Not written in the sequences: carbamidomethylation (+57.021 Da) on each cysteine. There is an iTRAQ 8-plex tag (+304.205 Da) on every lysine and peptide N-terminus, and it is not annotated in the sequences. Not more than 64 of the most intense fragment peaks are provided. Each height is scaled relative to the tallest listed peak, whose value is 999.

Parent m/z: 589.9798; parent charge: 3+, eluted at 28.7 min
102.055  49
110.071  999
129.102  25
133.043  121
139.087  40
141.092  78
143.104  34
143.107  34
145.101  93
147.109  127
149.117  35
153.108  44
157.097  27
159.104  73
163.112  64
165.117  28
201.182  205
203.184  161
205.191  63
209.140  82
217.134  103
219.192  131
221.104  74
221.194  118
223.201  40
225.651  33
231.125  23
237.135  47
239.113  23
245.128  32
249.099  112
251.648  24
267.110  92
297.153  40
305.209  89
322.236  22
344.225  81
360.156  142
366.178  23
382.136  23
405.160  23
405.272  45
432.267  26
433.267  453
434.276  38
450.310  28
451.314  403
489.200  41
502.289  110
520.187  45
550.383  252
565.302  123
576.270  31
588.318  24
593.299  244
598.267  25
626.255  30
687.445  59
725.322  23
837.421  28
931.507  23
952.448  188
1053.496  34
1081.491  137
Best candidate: QCPFDEHVK
Match confidence: near certain
Calculated monoisotopic mass: 1766.9235 Da; Precursor mass error: -3.4 ppm; Share of listed intensity explained: 69%; Cleavages seen: 7 of 8; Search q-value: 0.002; Observed mass: 1766.918 Da; Peptide ends: one end was not made by the enzyme; Stretches of unproven order: P3-F4
Peak identities:
102.055 → Imm-E
110.071 → Imm-H
133.043 → Imm-C(cam)
209.140 → int. HV-CO
217.134 → int. PF-CO
237.135 → int. HV
239.113 → int. EH-CO
245.128 → int. PF
249.099 → int. EH-H2O
267.110 → int. EH
305.209 → tag ion
344.225 → y3++
360.156 → int. PFD
366.178 → int. EHV
382.136 → int. DEH
405.160 → int. CPF
405.272 → a1+
433.267 → b1+
451.314 → y1+
520.187 → int. CPFD
550.383 → y2+
565.302 → a2+
576.270 → b2-NH3+
588.318 → y7++
593.299 → b2+
626.255 → int. PFDEH
687.445 → y3+
725.322 → int. PFDEHV
837.421 → b4+
931.507 → y5+
952.448 → b5+
1053.496 → a6+
1081.491 → b6+

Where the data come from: The analysed material came from Capra hircus. Recorded for this sample: strain: Anhui white goat; material: ovary; itraq mix: prepubertal and pubertal ovaries. Peptides were produced with trypsin as the protease. Which instrument? Q Exactive HF.